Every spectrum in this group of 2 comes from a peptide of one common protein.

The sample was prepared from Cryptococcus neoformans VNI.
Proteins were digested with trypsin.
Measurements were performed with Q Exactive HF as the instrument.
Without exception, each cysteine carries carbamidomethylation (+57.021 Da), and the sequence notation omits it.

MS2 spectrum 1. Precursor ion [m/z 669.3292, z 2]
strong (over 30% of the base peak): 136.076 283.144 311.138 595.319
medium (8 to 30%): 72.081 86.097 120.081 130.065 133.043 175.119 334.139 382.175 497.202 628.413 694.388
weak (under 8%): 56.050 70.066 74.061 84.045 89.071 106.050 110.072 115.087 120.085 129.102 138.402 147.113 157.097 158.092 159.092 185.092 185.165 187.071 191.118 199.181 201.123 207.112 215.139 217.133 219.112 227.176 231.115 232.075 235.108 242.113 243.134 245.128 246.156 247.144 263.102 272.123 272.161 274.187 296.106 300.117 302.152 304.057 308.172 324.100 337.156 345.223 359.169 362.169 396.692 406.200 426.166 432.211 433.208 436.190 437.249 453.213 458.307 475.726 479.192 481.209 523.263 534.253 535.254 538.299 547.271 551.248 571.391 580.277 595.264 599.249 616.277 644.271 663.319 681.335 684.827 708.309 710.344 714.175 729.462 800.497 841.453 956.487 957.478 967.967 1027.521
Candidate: YFADFVGTYVR
ID confidence: 99%
Also possible: nothing close
Ion assignments:
  175.12 y1+
  274.19 y2+
  437.25 y3+
  538.30 y4+
  595.32 y5+
  694.39 y6+
  841.45 y7+
  956.49 y8+
  1027.52 y9+
  311.14 b2+
  382.18 b3+
  497.20 b4+
  644.27 b5+
  158.09 y1-NH3+
  479.19 b4-H2O+
  283.14 a2+
  616.28 a5+
  129.10 internal VG-CO
  157.10 internal VG
  187.07 internal AD
  191.12 internal FA-CO
  219.11 internal FA
  235.11 internal DF-CO
  247.14 internal FV
  263.10 internal DF
  334.14 internal FAD
  362.17 internal DFV
  433.21 internal ADFV
  481.21 internal FADF
  72.08 imm(V)
  74.06 imm(T)
  120.08 imm(F)
  136.08 imm(Y)

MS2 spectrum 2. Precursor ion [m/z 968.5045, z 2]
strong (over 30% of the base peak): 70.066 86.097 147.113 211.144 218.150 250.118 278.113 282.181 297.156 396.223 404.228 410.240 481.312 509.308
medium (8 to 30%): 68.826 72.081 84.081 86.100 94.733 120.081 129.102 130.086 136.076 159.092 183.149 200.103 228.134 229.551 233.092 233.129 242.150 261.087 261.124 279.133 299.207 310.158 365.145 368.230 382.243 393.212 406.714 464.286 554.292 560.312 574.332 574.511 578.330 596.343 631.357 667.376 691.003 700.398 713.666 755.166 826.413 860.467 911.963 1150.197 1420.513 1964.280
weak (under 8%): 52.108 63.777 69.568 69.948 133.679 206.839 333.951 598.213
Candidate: LPAQVSAFFDQTGGLWAK
ID confidence: 99%
Also possible: nothing close
Ion assignments:
  147.11 y1+
  218.15 y2+
  404.23 y3+
  574.33 y5+
  631.36 y6+
  860.47 y8+
  911.96 y17++
  211.14 b2+
  282.18 b3+
  410.24 b4+
  509.31 b5+
  596.34 b6+
  667.38 b7+
  129.10 y1-H2O+
  130.09 y1-NH3+
  393.21 b4-NH3+
  578.33 b6-H2O+
  183.15 a2+
  382.24 a4+
  481.31 a5+
  200.10 internal AQ
  228.13 internal QV
  297.16 internal PAQ
  396.22 internal PAQV
  554.29 internal PAQVSA
  70.07 imm(P)
  72.08 imm(V)
  84.08 imm(K-NH3)
  86.10 imm(L/I)
  120.08 imm(F)
  159.09 imm(W)

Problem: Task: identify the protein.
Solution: NAD(P)H:quinone oxidoreductase, type IV (CNAG_03936, J9VJ61).

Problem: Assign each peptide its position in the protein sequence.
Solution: LPAQVSAFFDQTGGLWAK (90-107), YFADFVGTYVR (196-206).

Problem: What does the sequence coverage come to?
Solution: Sequence coverage: 29/211 residues, 14%.